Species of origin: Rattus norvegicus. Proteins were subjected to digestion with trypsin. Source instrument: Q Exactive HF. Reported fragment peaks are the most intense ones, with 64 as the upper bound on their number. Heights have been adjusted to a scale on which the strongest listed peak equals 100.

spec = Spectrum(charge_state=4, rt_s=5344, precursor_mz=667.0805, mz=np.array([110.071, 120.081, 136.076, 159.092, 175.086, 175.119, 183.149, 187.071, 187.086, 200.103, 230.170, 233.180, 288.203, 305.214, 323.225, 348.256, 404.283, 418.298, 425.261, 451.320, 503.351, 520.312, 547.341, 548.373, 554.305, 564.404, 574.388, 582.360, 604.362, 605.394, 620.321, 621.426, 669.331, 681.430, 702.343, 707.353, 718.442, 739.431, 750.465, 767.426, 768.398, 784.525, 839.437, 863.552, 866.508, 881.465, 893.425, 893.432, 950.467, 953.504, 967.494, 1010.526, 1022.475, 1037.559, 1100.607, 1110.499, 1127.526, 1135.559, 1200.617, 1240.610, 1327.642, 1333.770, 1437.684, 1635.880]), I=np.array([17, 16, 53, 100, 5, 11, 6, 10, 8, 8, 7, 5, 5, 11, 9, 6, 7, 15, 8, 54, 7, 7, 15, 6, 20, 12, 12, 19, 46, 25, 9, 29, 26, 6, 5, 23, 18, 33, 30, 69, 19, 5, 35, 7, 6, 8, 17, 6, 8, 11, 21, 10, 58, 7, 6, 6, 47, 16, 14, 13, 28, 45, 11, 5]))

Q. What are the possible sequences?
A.
1. [TMTpro]-LEGYWGEAQSLC[Carbamidomethyl]QAVDEHLR (99%)

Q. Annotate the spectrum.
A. H immonium = 110.071; Y immonium = 136.076; W immonium = 159.092; y1 = 175.119; int(EG) = 187.071; int(AQ) = 200.103; y2 = 288.203; intact tag = 305.214; b1 = 418.298; y3 = 425.261; b2 = 547.341; y4 = 554.305; b3 = 604.362; y5 = 669.331; a4 = 739.431; b4 = 767.426; y6 = 768.398; y7 = 839.437; y8-NH3 = 950.467; b5 = 953.504; y8 = 967.494; b6 = 1010.526; y17-H2O²⁺ = 1022.475; y9-NH3 = 1110.499; y9 = 1127.526; y10 = 1240.610; y11 = 1327.642; y12-H2O = 1437.684

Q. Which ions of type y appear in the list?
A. y1, y2, y3, y4, y5, y6, y7, y8, y9, y10 and y11.

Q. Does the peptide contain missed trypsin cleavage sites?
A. There are none.

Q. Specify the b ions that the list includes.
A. b1, b2, b3, b4, b5 and b6.

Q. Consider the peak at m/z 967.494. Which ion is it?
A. Identity of m/z 967.494: y8 - the last 8 residues (QAVDEHLR), charge 1+.